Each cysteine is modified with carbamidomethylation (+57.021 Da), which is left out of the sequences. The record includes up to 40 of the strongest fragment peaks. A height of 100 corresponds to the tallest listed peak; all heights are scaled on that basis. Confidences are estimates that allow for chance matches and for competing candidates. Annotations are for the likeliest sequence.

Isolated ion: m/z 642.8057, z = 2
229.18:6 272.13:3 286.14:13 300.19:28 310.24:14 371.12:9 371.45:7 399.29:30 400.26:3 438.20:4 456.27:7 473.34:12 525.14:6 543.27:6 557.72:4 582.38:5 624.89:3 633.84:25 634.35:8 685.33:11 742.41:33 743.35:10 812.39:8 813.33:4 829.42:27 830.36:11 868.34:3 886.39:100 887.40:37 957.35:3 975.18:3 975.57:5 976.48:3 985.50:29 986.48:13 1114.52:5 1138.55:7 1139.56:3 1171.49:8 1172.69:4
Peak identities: 886.39 (y(8)) | 887.40 (y(8) 13C) | 742.41 (y(6)) | 399.29 (b(4)) | 985.50 (y(9)) | 300.19 (b(3)) | 829.42 (y(7)) | 633.84 (precursor-H2O²⁺) | 310.24 (y(2)) | 986.48 (y(9) 13C) | 473.34 (y(3)) | 830.36 (y(7) 13C) | 685.33 (y(5)) | 743.35 (y(6) 13C) | 1171.49 (y(11)) | 812.39 (b(9)) | 1138.55 (b(11)) | 543.27 (b(6)) | 975.57 (b(10)) | 582.38 (b(7)-H2O) | 1114.52 (y(10)) | 557.72 (y(10)²⁺) | 438.20 (b(5)-H2O) | 813.33 (b(9) 13C) | 400.26 (b(4) 13C) | 957.35 (b(10)-H2O) | 272.13 (a(3)) | 976.48 (b(10) 13C) | 868.34 (y(8)-H2O) | 1139.56 (b(11) 13C)
Leading candidate: IGEVGSGPDYYK (99%)
PTMs: none
Chemical formula: C58H85N13O20
Monoisotopic mass: 1283.6034 Da
Precursor error: -5.1 ppm
Share of listed intensity explained: 87%
Bonds covered: 10 of 11
Protein's organism: Prymnesium parvum
Observed mass: 1283.597 Da
Order not fixed by the main ion series: P8-D9

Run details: Sample from Prymnesium parvum. Experimental condition: strain: 12B1; material: lyophilized cell pellet; extract: tryptic peptides (urea/SDS lysate). Proteolysis: trypsin. Run on Orbitrap Fusion, fragmented with CID. Fragments were measured at unit resolution, so match them within 0.5 m/z.